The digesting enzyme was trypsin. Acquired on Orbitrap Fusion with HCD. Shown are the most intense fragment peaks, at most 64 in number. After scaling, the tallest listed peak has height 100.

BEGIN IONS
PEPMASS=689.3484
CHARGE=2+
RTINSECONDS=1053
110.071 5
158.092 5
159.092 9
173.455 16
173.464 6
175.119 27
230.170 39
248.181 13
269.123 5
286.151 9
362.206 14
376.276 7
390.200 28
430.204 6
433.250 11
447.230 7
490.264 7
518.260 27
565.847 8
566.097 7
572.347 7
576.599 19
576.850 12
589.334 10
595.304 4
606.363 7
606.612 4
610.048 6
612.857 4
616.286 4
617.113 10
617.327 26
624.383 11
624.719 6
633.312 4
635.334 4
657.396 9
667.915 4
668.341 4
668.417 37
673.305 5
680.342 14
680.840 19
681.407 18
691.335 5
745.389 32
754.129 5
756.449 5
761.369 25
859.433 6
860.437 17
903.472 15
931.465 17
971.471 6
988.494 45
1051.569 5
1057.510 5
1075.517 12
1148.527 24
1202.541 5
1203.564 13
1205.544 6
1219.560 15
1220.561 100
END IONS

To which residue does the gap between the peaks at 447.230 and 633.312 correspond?
The observed gap, 186.082, agrees with the residue mass of tryptophan (W), 186.079.

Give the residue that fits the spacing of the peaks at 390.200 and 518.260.
Gap 128.060: glutamine (Q), residue mass 128.059.

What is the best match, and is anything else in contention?
1. (tmt)-C(cam)QVAGWGSQR (confidence 99%)

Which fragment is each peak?
| m/z | ion |
|---|---|
| 175.119 | y(1) |
| 447.230 | y(4) |
| 633.312 | y(5) |
| 761.369 | y(7) |
| 860.437 | y(8) |
| 390.200 | b(1) |
| 518.260 | b(2) |
| 617.327 | b(3) |
| 745.389 | b(5) |
| 931.465 | b(6) |
| 988.494 | b(7) |
| 1075.517 | b(8) |
| 158.092 | y(1)-NH3 |
| 286.151 | y(2)-NH3 |
| 430.204 | y(4)-NH3 |
| 616.286 | y(5)-NH3 |
| 673.305 | y(6)-NH3 |
| 1057.510 | b(8)-H2O |
| 362.206 | a(1) |
| 490.264 | a(2) |
| 589.334 | a(3) |
| 903.472 | a(6) |
| 680.342 | precursor-H2O²⁺ |
| 680.840 | precursor-NH3²⁺ |
| 159.092 | immonium W |
| 230.170 | intact tag |